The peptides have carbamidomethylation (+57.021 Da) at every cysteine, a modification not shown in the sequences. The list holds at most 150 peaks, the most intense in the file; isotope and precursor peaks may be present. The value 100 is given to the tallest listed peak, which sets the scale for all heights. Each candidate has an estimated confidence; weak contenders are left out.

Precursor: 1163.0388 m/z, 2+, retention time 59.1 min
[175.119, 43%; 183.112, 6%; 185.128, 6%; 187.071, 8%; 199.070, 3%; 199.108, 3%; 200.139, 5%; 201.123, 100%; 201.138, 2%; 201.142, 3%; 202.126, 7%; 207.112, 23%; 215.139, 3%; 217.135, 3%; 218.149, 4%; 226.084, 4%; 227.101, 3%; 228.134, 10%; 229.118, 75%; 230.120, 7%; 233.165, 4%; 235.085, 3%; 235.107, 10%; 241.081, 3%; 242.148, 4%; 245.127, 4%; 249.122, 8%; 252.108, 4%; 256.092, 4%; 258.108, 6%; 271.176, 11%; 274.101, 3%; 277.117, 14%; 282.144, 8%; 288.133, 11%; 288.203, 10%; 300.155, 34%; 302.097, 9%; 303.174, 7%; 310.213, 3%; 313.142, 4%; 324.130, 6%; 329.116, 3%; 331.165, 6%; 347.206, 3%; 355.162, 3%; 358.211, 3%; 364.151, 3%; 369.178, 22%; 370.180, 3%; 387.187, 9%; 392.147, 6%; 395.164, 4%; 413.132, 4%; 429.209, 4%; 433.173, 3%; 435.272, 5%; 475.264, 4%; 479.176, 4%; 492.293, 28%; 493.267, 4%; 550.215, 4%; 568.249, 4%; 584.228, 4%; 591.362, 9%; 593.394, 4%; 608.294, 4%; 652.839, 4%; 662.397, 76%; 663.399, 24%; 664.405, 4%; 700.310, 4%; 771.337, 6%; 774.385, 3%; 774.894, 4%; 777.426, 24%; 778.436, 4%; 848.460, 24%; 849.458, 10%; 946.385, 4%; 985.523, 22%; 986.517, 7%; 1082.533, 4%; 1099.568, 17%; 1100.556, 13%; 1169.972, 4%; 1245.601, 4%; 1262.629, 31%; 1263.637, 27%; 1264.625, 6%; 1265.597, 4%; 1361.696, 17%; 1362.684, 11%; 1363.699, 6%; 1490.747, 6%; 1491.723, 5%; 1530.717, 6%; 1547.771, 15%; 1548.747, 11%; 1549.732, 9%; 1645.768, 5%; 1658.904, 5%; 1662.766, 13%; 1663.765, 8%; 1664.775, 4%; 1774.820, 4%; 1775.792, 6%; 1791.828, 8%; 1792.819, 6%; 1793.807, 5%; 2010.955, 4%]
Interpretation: DIASFEDGEVYNHADAVGFIR, very high, 99%
Formula: C103H149N27O35 | Precursor error: -3.4 ppm | Intensity explained: 75% | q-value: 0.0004 | Measured neutral mass: 2324.063 Da | Order taken from the database: D1-I2, E6-D7
What each peak is: 175.119 [y1], 288.203 [y2], 435.272 [y3], 492.293 [y4], 591.362 [y5], 662.397 [y6], 777.426 [y7], 848.460 [y8], 985.523 [y9], 1099.568 [y10], 1262.629 [y11], 1361.696 [y12], 1490.747 [y13], 1547.771 [y14], 774.385 [y14++], 1791.828 [y16], 229.118 [b2], 300.155 [b3], 387.187 [b4], 271.176 [y2-NH3], 475.264 [y4-NH3], 1082.533 [y10-NH3], 1245.601 [y11-NH3], 1530.717 [y14-NH3], 1645.768 [y15-NH3], 1774.820 [y16-NH3], 282.144 [b3-H2O], 369.178 [b4-H2O], 946.385 [b9-H2O], 201.123 [a2], 185.128 [int IA], 187.071 [int GE], 207.112 [int SF-CO], 228.134 [int AVG], 235.107 [int SF], 249.122 [int FE-CO], 252.108 [int NH], 258.108 [int ADA], 277.117 [int FE], 302.097 [int EDG], 324.130 [int HAD], 364.151 [int SFE], 392.147 [int FED], 479.176 [int SFED], 202.126 [a2 13C], 230.120 [b2 13C], 370.180 [b4-H2O 13C], 663.399 [y6 13C], 664.405 [y6 13C2], 774.894 [y14++ 13C], 778.436 [y7 13C], 849.458 [y8 13C], 1263.637 [y11 13C], 1792.819 [y16 13C], 1793.807 [y16 13C2]

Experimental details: Proteins were digested with trypsin. Fragment ions were generated by HCD.